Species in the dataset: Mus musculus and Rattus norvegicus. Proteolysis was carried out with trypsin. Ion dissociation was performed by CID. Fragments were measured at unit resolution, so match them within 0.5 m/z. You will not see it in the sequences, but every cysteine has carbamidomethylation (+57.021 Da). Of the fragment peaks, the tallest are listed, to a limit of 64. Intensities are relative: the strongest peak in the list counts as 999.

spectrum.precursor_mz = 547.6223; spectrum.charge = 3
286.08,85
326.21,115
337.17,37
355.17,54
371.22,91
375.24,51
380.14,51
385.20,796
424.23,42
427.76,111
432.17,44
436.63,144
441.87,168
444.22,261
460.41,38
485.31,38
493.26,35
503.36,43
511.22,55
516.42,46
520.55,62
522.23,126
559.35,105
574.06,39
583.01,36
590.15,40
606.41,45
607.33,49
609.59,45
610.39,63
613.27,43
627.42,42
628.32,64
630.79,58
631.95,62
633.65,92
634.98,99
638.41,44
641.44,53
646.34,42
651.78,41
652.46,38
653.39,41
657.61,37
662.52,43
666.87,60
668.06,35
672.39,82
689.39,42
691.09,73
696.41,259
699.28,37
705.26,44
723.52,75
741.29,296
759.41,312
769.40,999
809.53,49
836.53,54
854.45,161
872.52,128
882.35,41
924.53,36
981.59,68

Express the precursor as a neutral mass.
Multiplying (m/z − 1.00728) by 3 gives a neutral mass of 1639.845 Da.

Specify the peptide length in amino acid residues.
It has 16 residues.

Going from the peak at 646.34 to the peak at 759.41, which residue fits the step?
Gap 113.07: leucine or isoleucine (L/I), residue mass 113.08.

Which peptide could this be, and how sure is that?
EAATSSVLLPLDPGDR (prob. 99%)

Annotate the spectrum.
- 769.40: y7+
- 385.20: y7++
- 759.41: b8+
- 444.22: y4+
- 441.87: y8++
- 854.45: b9-H2O+
- 436.63: b9++
- 872.52: b9+
- 427.76: b9-H2O++
- 559.35: y5+
- 634.98: y12++
- 371.22: b8-H2O++
- 672.39: y6+
- 628.32: b7-H2O+
- 355.17: b4-H2O+
- 646.34: b7+
- 485.31: b10++

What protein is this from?
Cerebellin-3 (Cbln3, Q9JHG0, Mus musculus), residues 155 to 170 (not unique: other genes encoding it, 1).

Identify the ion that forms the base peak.
m/z 769.40 is labelled y7+, which refers to the last 7 residues (PLDPGDR), charge 1+.